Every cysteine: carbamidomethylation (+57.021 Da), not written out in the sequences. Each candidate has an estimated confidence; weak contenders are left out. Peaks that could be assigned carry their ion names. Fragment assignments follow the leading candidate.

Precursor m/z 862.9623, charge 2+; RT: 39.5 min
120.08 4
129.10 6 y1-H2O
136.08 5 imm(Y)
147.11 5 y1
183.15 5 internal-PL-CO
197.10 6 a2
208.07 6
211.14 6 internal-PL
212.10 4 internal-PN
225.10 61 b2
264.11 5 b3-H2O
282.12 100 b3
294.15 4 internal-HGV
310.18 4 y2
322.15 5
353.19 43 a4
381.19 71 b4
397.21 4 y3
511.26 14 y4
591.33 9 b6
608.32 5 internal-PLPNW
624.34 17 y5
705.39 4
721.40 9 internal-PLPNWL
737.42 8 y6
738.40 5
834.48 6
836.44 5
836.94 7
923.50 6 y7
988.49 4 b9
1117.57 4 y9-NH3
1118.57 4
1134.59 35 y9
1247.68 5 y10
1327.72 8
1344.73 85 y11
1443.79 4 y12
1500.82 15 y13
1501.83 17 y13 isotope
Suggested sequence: SHGVPLPNWLINSYK
Posterior probability: 99%
Lower-ranked matches: nothing close
PTMs: none; Chemical formula: C81H121N21O21; Mass error: +3.2 ppm; Protein: Nuclear pore complex protein Nup160 (NUP160, Q12769); Organism: Homo sapiens; Observed mass: 1723.910 Da; Order taken from the database: S1-H2, P7-N8

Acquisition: This one is from Homo sapiens. Sample conditions: run type: fraction series; strain: Hep3B; material: cells; health: hepatocellular carcinoma; method: Q Exactive, data-dependent LC-MS/MS; fraction: fraction 18. Fragment ions were generated by HCD.